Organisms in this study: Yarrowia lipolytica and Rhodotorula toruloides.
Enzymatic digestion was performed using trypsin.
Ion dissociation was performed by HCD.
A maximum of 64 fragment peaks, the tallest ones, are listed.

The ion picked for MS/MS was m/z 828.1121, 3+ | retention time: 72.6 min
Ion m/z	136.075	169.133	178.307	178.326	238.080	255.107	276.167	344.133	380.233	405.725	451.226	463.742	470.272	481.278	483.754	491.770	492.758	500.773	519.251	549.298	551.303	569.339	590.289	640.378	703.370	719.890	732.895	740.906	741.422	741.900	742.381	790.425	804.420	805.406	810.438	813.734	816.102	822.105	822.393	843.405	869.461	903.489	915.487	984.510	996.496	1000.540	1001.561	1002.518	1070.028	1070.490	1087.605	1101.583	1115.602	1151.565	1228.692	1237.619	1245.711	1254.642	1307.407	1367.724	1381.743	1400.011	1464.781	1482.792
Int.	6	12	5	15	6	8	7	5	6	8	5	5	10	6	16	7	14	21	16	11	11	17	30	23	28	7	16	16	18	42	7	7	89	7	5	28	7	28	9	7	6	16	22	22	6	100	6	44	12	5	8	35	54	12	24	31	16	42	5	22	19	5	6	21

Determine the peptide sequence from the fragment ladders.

Precursor at m/z 828.1121 and 3+, hence neutral mass 2481.314 Da.

y series, C-terminal residue first, counted from water plus a proton (19.018):
y2 276.167: +257.149 = possibly E + K, or R + T
y4 519.251: +243.084 = possibly D + Q, or E + N, or G + W
y5 590.289: +71.038 = A
y6 703.370: +113.081 = L/I
y7 804.420: +101.050 = T
y8 903.489: +99.069 = V
y9 1000.540: +97.051 = P
y10 1101.583: +101.043 = T
y11 1254.642: +153.059 = H(+15.99)
y12 1367.724: +113.082 = L/I
The whole peptide (MH+) lies 1114.60 above the last y ion, matching residues left unassigned

The b series is read from the N-terminus and starts from a proton (1.007):
b ion 470.272: +469.265 = residues left unassigned
b ion 569.339: +99.067 = V
b ion 640.378: +71.039 = A
b ion 741.422: +101.044 = T
b ion 915.487: +174.065 = tentatively S + S
b ion 1002.518: +87.031 = S
b ion 1115.602: +113.084 = L/I
b ion 1228.692: +113.090 = L/I
b ion 1381.743: +153.051 = H(+15.99)
b ion 1482.792: +101.049 = T

The steps fix <gap 469.265>VAT<gap 174.065>SLLH(+15.99)TPVTLA<gap 243.084><gap 257.149>, where a mass stands for residues that they leave open. L = Leu or Ile.

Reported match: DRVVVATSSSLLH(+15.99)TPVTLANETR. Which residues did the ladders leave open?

The gap of 469.265 is DRVV, calculated 469.265.
The gap of 174.065 is SS, calculated 174.064.
The gap of 243.084 is NE, calculated 243.086.
The gap of 257.149 is TR, calculated 257.149.
The peptide's calculated mass is 2481.319 Da.

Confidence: probable, 90%
What each peak is: y2 (276.167), y4 (519.251), y5 (590.289), y6 (703.370), y7 (804.420), y8 (903.489), y9 (1000.540), y9^2+ (500.773), y10 (1101.583), y10^2+ (551.303), y11 (1254.642), y12 (1367.724), y13^2+ (740.906), b4 (470.272), b5 (569.339), b6 (640.378), b7 (741.422), b9 (915.487), b10 (1002.518), b11 (1115.602), b12 (1228.692), b13 (1381.743), b14 (1482.792), b14^2+ (741.900), b15^2+ (790.425), y9-H2O^2+ (491.770), y11-NH3 (1237.619), b2-NH3 (255.107), b8-H2O (810.438), b8-H2O^2+ (405.725), b10-H2O (984.510), b10-H2O^2+ (492.758), b11-H2O^2+ (549.298), b14-H2O (1464.781), b14-H2O^2+ (732.895), a11 (1087.605), precursor-H2O^3+ (822.105), internal-H(+15.99)TPV (451.226), internal-LLH(+15.99)T (481.278)